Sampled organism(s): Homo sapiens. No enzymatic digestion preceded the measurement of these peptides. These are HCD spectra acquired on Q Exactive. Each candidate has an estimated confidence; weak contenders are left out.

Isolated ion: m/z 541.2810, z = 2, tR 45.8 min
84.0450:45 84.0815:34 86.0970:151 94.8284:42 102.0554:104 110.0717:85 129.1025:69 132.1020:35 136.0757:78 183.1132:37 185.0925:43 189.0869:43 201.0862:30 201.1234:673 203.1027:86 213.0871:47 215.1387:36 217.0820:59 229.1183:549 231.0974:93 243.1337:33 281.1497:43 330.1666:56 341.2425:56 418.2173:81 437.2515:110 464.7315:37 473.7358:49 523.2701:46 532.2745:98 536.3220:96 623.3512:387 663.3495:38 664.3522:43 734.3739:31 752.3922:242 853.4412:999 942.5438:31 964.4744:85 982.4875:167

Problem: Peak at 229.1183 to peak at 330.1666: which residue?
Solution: The separation is 101.0483, consistent with threonine (T) at residue mass 101.0477.

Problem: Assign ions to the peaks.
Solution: 281.1497 (y2 +YV), 437.2515 (y3 +R), 536.3220 (y4 +V), 623.3512 (y5 +S), 752.3922 (y6 +E), 853.4412 (y7 +T), 982.4875 (y8 +E), 229.1183 (b2 +VE), 330.1666 (b3 +T), 964.4744 (b8), 418.2173 (y7-18^2+), 473.7358 (b8-18^2+), 201.1234 (a2), 532.2745 (p-18^2+), 189.0869 (ES-28 internal), 203.1027 (ET-28 internal), 213.0871 (ET-18 internal), 217.0820 (ES internal), 231.0974 (ET internal), 84.0450 (imm(E-18)), 102.0554 (imm(E)), 136.0757 (imm(Y))

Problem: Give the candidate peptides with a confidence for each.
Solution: VETESVRYV (almost certain, 99%)

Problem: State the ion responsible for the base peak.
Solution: Peak at m/z 853.4412, assigned y7: the last 7 residues (TESVRYV), charge 1+.

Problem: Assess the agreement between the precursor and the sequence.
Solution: The computed m/z is 541.2798; the error is therefore +2.1 ppm.

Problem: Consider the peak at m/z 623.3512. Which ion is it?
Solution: It is y5 at m/z 623.3512: the last 5 residues (SVRYV), charge 1+.